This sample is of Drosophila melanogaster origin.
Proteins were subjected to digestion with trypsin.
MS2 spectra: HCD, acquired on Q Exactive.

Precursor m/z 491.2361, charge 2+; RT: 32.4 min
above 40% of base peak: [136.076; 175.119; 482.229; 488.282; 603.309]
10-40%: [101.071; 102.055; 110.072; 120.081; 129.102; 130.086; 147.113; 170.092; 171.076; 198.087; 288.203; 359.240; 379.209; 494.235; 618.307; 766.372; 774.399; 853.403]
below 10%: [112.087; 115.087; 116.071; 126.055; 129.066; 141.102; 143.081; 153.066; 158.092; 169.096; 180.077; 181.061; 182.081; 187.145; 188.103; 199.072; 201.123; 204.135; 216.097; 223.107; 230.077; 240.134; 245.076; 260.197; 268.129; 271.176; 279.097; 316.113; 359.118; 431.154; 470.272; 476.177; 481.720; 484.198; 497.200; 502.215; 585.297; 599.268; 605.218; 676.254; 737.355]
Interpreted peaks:
y1 +R	175.119
y2 +L	288.203
y3 +A	359.240
y4 +E	488.282
y5 +D	603.309
y6 +Y	766.372
y7 +S	853.403
b2 +QS	216.097
y1-NH3	158.092
y2-NH3	271.176
y4-H2O	470.272
y5-H2O	585.297
b2-H2O	198.087
b2-NH3	199.072
b4-H2O	476.177
b5-H2O	605.218
b6-H2O	676.254
a1	101.071
a2	188.103
precursor-H2O^2+	482.229
DE internal	245.076
YD internal	279.097
DEA internal	316.113
imm(E)	102.055
imm(R-NH3)	112.087
imm(Y)	136.076
Top candidate: QSYDEALR
Estimated probability: 0.99
Monoisotopic mass: 980.4563 Da
Precursor mass error: +1.3 ppm
Bond coverage: 7 of 7
Order not shown by the fragments: none